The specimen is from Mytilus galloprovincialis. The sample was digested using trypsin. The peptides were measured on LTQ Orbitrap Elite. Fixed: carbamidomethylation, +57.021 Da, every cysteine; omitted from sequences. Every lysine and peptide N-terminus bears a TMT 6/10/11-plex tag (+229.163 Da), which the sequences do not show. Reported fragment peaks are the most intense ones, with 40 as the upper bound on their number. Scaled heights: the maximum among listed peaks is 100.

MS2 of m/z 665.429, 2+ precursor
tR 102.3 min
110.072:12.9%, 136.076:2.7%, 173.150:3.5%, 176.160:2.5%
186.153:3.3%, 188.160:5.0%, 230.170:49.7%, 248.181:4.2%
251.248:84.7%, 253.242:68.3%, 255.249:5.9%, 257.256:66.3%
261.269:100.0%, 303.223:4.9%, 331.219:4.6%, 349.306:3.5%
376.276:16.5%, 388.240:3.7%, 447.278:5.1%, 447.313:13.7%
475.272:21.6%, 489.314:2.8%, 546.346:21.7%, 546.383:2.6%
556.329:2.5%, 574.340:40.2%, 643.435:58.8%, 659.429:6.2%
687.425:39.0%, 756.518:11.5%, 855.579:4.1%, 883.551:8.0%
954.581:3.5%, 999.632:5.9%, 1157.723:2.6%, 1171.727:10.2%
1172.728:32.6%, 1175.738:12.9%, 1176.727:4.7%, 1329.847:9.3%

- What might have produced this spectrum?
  {"TGSVLPVAK": "99%"}

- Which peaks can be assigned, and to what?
  643.435 is y(4); 230.170 is intact tag; 574.340 is b(4); 687.425 is b(5); 546.346 is a(4); 475.272 is b(3); 376.276 is y(1); 447.313 is y(2); 756.518 is y(5); 1329.847 is precursor; 883.551 is b(7); 659.429 is a(5); 999.632 is y(8); 447.278 is a(3); 303.223 is a(1); 331.219 is b(1); 855.579 is y(6); 388.240 is b(2); 954.581 is b(8); 546.383 is y(3); 556.329 is b(4)-H2O

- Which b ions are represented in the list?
  b1, b2, b3, b4, b5, b7 and b8.

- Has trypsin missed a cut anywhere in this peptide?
  There are none.

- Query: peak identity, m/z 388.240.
  What appears at m/z 388.240 is b(2), namely the first 2 residues (TG), charge 1+.

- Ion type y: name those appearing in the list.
  y1, y2, y3, y4, y5, y6 and y8.